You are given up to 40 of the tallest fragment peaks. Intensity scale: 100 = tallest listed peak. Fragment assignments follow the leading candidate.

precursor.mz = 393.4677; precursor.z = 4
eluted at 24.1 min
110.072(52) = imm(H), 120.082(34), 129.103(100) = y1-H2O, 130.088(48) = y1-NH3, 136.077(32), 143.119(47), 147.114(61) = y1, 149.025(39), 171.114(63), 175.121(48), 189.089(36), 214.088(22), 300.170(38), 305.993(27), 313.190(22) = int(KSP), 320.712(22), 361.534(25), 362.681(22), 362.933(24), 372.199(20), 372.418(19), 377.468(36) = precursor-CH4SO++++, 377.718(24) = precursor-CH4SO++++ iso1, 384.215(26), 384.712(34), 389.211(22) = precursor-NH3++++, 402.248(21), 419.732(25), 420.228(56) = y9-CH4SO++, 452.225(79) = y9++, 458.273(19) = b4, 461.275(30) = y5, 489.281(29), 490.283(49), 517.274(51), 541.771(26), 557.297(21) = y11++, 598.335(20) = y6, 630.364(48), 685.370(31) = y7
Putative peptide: NKKSPLAM(ox)SHASGVK
P(correct): 90%
PTMs: oxidation on M8 | Calculated monoisotopic mass: 1569.8297 Da | Precursor mass error: +7.6 ppm | Matched intensity: 43% | Bond coverage: 6 of 14

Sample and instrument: organism=Homo sapiens. Enzyme: trypsin. Fragmentation | HCD.